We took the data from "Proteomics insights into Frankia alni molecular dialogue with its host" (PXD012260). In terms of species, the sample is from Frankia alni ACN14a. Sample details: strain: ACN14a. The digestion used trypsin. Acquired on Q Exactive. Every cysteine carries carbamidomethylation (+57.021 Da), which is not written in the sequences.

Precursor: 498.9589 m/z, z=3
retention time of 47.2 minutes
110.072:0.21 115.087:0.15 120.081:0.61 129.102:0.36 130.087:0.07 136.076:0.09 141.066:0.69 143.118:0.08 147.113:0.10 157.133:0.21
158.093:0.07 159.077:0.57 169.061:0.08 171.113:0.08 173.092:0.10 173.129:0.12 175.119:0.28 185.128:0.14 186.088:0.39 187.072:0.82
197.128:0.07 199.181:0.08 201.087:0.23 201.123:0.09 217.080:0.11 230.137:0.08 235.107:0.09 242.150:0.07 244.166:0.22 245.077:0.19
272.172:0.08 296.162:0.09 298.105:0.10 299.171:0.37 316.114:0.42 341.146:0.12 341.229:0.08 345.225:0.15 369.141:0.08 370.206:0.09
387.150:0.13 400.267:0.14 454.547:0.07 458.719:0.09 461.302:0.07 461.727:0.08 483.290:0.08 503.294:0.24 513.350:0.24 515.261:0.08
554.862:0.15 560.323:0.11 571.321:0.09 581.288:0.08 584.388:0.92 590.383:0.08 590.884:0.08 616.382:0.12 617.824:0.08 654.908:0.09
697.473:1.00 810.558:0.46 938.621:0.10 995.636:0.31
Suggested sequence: ADEALGQIIALRPK (secure, 99%)
Calculated mass: 1493.8566 Da | Backbone bonds with an ion: 12 of 13 | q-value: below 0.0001 | Source protein: Two-component system response regulator (FRAAL2290, Q0RNE9) | Species: Frankia alni | Residues whose order the peaks leave open: A1-D2
Fragment annotation: y1-H2O = 129.102, y1-NH3 = 130.087, int(LG-CO) = 143.118, y1 = 147.113, int(AL-CO) = 157.133, int(GQ-CO) = 158.093, a2 = 159.077, b2-H2O = 169.061, int(LG) = 171.113, int(EA-CO) = 173.092, int(AL) = 185.128, int(GQ) = 186.088, b2 = 187.072, int(EA) = 201.087, int(DE-CO) = 217.080, int(QI) = 242.150, y2 = 244.166, int(DE) = 245.077, b3-H2O = 298.105, int(LGQ) = 299.171, b3 = 316.114, int(ALR) = 341.229, b4-H2O = 369.141, int(ALGQ) = 370.206, b4 = 387.150, y3 = 400.267, y8-NH3(2+) = 461.302, y4 = 513.350, y10(2+) = 554.862, y5 = 584.388, y11(2+) = 590.383, y11(2+) M+1 = 590.884, y12(2+) = 654.908, y6 = 697.473, y7 = 810.558, y8 = 938.621, y9 = 995.636